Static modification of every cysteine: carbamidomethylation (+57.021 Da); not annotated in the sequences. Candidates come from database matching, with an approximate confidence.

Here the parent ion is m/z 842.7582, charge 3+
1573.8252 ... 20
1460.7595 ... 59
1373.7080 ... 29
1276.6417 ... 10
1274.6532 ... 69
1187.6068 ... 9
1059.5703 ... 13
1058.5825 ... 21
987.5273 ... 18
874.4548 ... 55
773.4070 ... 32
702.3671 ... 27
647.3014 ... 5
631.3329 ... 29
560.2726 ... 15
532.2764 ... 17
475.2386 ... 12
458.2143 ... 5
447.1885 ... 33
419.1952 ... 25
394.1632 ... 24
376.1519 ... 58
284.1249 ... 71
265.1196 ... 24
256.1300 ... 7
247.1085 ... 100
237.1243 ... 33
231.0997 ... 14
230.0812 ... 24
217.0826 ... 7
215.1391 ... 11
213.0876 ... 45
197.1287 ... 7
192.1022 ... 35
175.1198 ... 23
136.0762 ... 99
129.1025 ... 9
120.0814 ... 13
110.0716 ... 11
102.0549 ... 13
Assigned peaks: {"102.0549": "imm(E)", "110.0716": "imm(H)", "136.0762": "imm(Y)", "175.1198": "y1", "197.1287": "LT-H2O internal", "213.0876": "PD internal", "215.1391": "LT internal", "217.0826": "SE internal", "231.0997": "TE internal", "237.1243": "a2", "247.1085": "b2-H2O", "265.1196": "b2", "284.1249": "PDA internal", "376.1519": "b3-H2O", "394.1632": "b3", "447.1885": "PDAY internal", "458.2143": "y3-NH3", "475.2386": "y3", "560.2726": "PDAYL internal", "631.3329": "y5", "647.3014": "PDAYLS internal", "702.3671": "y6", "773.4070": "y7", "874.4548": "y8", "987.5273": "y9", "1058.5825": "y10", "1187.6068": "y11", "1274.6532": "y12", "1373.7080": "y13", "1460.7595": "y14", "1573.8252": "y15"}
Candidate: YTELPDAYLSVSEALTAAGVYHR - 99%
Modifications: none
Molecular formula: C114H172N28O37
Calculated mass: 2525.2438 Da
Error: +3.5 ppm
Explained intensity: 87%
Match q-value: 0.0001
From protein: CTP synthase (pyrG, A0AA87NRH1)
Measured neutral mass: 2525.253 Da

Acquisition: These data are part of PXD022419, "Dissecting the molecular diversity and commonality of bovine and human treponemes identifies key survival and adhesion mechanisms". The sample: organism: Treponema sp. T19; material: cell pellet. For digestion, trypsin was used. Instrument used: Q Exactive.